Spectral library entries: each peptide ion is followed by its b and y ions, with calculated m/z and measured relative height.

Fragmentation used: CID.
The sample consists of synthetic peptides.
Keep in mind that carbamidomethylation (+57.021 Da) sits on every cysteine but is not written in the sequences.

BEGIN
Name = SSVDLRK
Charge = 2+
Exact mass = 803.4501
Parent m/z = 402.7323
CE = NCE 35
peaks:
- 147.11:22 (y1)
- 175.07:30 (b2)
- 266.17:3 (y4++)
- 274.14:4 (b3)
- 303.21:10 (y2)
- 315.70:100 (y5++)
- 329.68:3 (b6++)
- 359.22:49 (y6++)
- 389.17:25 (b4)
- 416.30:66 (y3)
- 502.25:4 (b5)
- 531.32:98 (y4)
- 630.39:65 (y5)
- 658.35:22 (b6)
- 717.43:3 (y6)
END

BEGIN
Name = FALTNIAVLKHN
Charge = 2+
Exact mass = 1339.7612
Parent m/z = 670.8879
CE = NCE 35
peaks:
- 219.11:19 (b2)
- 270.12:63 (y2)
- 332.20:13 (b3)
- 341.21:2 (y6++)
- 397.75:6 (y7++)
- 398.21:40 (y3)
- 433.24:12 (b4)
- 454.77:8 (y8++)
- 505.29:33 (y9++)
- 511.30:79 (y4)
- 536.33:2 (b10++)
- 547.29:25 (b5)
- 561.84:93 (y10++)
- 597.35:35 (y11++)
- 604.86:45 (b11++)
- 610.37:62 (y5)
- 660.37:28 (b6)
- 681.40:100 (y6)
- 731.41:18 (b7)
- 794.49:49 (y7)
- 830.48:33 (b8)
- 908.53:67 (y8)
- 943.56:32 (b9)
- 1009.58:53 (y9)
- 1071.66:12 (b10)
- 1122.66:15 (y10)
- 1193.70:1 (y11)
- 1208.71:4 (b11)
END

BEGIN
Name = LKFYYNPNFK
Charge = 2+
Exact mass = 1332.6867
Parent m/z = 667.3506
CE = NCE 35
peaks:
- 242.19:15 (b2)
- 294.18:2 (y2)
- 310.16:1 (y5++)
- 358.19:1 (b5++)
- 389.25:13 (b3)
- 391.70:1 (y6++)
- 408.22:1 (y3)
- 415.22:1 (b6++)
- 463.74:1 (b7++)
- 473.23:1 (y7++)
- 505.28:17 (y4)
- 520.76:1 (b8++)
- 546.76:1 (y8++)
- 552.32:7 (b4)
- 594.30:1 (b9++)
- 610.81:25 (y9++)
- 619.32:15 (y5)
- 715.38:7 (b5)
- 782.38:29 (y6)
- 829.42:6 (b6)
- 926.48:1 (b7)
- 945.45:39 (y7)
- 1040.52:2 (b8)
- 1092.51:100 (y8)
- 1187.59:4 (b9)
- 1220.61:1 (y9)
END

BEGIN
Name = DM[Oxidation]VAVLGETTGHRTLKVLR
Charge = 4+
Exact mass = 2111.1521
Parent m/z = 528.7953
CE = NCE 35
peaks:
- 175.12:4 (y1)
- 194.14:1 (y3++)
- 210.15:1 (y5+++)
- 258.19:1 (y4++)
- 263.07:89 (b2)
- 288.20:3 (y2)
- 295.87:1 (y7+++)
- 314.73:1 (y5++)
- 341.56:2 (y8+++)
- 362.14:42 (b3)
- 365.25:1 (y6++)
- 387.27:3 (y3)
- 394.25:3 (y10+++)
- 433.18:20 (b4)
- 443.30:12 (y7++)
- 461.89:4 (b13+++)
- 489.95:96 (y13+++)
- 495.58:8 (b14+++)
- 511.83:7 (y8++)
- 515.37:21 (y4)
- 532.24:3 (b5)
- 533.27:2 (b15+++)
- 540.34:20 (y9++)
- 584.35:6 (y16+++)
- 590.87:19 (y10++)
- 614.29:9 (b12++)
- 628.45:18 (y5)
- 641.39:38 (y11++)
- 645.33:12 (b6)
- 646.69:5 (b18+++)
- 666.38:10 (y18+++)
- 692.34:4 (b13++)
- 702.35:5 (b7)
- 705.91:22 (y12++)
- 729.50:5 (y6)
- 734.42:100 (y13++)
- 742.86:2 (b14++)
- 790.97:57 (y14++)
- 799.40:4 (b15++)
- 831.39:4 (b8)
- 840.50:15 (y15++)
- 863.45:1 (b16++)
- 876.02:4 (y16++)
- 885.60:1 (y7)
- 925.55:1 (y17++)
- 932.44:1 (b9)
- 999.07:1 (y18++)
- 1022.66:1 (y8)
- 1033.49:1 (b10)
- 1079.68:1 (y9)
- 1090.51:1 (b11)
- 1180.73:1 (y10)
END

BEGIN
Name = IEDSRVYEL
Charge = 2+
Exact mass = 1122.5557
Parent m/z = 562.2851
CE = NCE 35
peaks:
- 243.13:49 (b2)
- 261.14:9 (y2)
- 301.15:1 (b5++)
- 340.19:1 (y5++)
- 350.68:1 (b6++)
- 358.16:5 (b3)
- 424.21:13 (y3)
- 432.22:7 (b7++)
- 441.22:1 (y7++)
- 445.19:1 (b4)
- 496.74:100 (b8++)
- 505.74:4 (y8++)
- 523.28:6 (y4)
- 601.29:14 (b5)
- 679.38:3 (y5)
- 700.36:30 (b6)
- 766.41:8 (y6)
- 863.43:59 (b7)
- 881.44:68 (y7)
- 992.47:32 (b8)
- 1010.48:9 (y8)
END

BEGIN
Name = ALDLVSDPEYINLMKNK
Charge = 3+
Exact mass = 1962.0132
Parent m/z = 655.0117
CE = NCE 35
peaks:
- 185.13:1 (b2)
- 195.13:1 (y3++)
- 261.16:1 (y2)
- 300.16:14 (b3)
- 317.19:1 (y5++)
- 374.21:1 (y6++)
- 389.25:1 (y3)
- 413.24:10 (b4)
- 512.29:15 (y8++)
- 512.31:15 (b5)
- 520.29:1 (y4)
- 576.81:1 (y9++)
- 599.34:4 (b6)
- 625.33:3 (y10++)
- 633.38:1 (y5)
- 682.85:16 (y11++)
- 714.37:1 (b7)
- 726.36:100 (y12++)
- 747.42:1 (y6)
- 775.90:73 (y13++)
- 832.44:30 (y14++)
- 851.94:1 (b15++)
- 860.50:1 (y7)
- 908.96:1 (b16++)
- 940.46:1 (b9)
- 946.50:1 (y16++)
- 1023.57:1 (y8)
- 1103.53:1 (b10)
- 1152.61:1 (y9)
- 1216.61:1 (b11)
- 1249.66:1 (y10)
- 1330.65:1 (b12)
END

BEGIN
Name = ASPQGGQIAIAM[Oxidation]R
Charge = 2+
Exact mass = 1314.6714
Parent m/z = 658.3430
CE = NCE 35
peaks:
- 256.13:1 (b3)
- 322.15:1 (y2)
- 384.19:1 (b4)
- 393.19:9 (y3)
- 438.24:1 (y8++)
- 441.21:1 (b5)
- 466.75:1 (y9++)
- 498.23:1 (b6)
- 506.28:5 (y4)
- 577.31:6 (y5)
- 579.31:100 (y11++)
- 622.82:1 (y12++)
- 626.29:5 (b7)
- 690.40:3 (y6)
- 739.37:3 (b8)
- 810.41:3 (b9)
- 818.46:2 (y7)
- 875.48:3 (y8)
- 923.49:7 (b10)
- 932.50:5 (y9)
- 994.53:1 (b11)
- 1060.56:1 (y10)
- 1141.57:1 (b12)
- 1157.61:1 (y11)
END

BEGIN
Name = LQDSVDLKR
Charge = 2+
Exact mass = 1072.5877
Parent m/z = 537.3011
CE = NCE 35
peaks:
- 175.12:5 (y1)
- 242.15:23 (b2)
- 266.17:1 (y4++)
- 303.21:3 (y2)
- 315.70:1 (y5++)
- 357.18:15 (b3)
- 359.22:2 (y6++)
- 416.30:27 (y3)
- 416.73:27 (y7++)
- 444.21:2 (b4)
- 450.25:1 (b8++)
- 480.76:16 (y8++)
- 531.32:16 (y4)
- 543.28:1 (b5)
- 630.39:8 (y5)
- 658.30:8 (b6)
- 717.43:30 (y6)
- 771.39:2 (b7)
- 832.45:100 (y7)
- 899.48:2 (b8)
- 960.51:2 (y8)
END

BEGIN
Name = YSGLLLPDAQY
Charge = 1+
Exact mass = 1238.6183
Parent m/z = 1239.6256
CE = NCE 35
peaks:
- 381.18:1 (y3)
- 421.21:1 (b4)
- 496.20:1 (y4)
- 534.29:3 (b5)
- 593.26:100 (y5)
- 647.38:11 (b6)
- 706.34:24 (y6)
- 744.43:1 (b7)
- 819.42:4 (y7)
- 859.46:3 (b8)
- 930.49:15 (b9)
- 932.51:1 (y8)
- 989.53:4 (y9)
- 1058.55:28 (b10)
- 1076.56:1 (y10)
END